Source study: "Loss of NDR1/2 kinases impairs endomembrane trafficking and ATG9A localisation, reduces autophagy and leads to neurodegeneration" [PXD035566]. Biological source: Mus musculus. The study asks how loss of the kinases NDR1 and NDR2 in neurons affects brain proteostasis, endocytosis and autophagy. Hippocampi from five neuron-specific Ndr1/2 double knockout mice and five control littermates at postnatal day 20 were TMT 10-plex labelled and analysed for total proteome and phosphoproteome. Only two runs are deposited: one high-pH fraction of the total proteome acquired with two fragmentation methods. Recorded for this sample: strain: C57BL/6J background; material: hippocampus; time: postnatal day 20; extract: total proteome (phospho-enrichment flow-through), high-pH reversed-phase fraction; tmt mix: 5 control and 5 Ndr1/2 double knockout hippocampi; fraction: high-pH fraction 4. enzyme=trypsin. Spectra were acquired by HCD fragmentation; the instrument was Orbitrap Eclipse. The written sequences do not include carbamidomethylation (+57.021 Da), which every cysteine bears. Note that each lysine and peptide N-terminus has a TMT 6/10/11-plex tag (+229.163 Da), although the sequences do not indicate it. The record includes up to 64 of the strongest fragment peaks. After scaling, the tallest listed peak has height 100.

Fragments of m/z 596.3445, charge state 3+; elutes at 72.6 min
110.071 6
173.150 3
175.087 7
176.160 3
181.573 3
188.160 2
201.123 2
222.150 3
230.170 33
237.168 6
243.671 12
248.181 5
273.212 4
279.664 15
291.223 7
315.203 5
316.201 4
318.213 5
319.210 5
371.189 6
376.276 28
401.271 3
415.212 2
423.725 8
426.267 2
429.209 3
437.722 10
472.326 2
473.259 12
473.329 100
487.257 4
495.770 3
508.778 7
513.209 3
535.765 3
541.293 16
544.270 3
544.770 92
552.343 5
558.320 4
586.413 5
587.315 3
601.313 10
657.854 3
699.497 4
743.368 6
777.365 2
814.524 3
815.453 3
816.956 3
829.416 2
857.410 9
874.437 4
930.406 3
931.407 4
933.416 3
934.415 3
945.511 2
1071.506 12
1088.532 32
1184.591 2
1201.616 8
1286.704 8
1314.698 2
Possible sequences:
1. GRDW(+15.99)NVDLIPK	0.75
Assigned peaks:
222.150  b(2)++
230.170  cleaved tag
237.168  y(2)++
279.664  b(3)++
376.276  y(1)+
426.267  b(2)-NH3+
429.209  b(5)-NH3++
437.722  b(5)++
473.329  y(2)+
487.257  b(6)++
535.765  b(7)-H2O++
541.293  b(3)-NH3+
544.770  b(7)++
558.320  b(3)+
586.413  y(3)+
601.313  b(8)++
657.854  b(9)++
699.497  y(4)+
743.368  b(4)-NH3+
814.524  y(5)+
857.410  b(5)-NH3+
874.437  b(5)+
1071.506  b(7)-NH3+
1088.532  b(7)+
1184.591  b(8)-NH3+
1201.616  b(8)+
1286.704  a(9)+
1314.698  b(9)+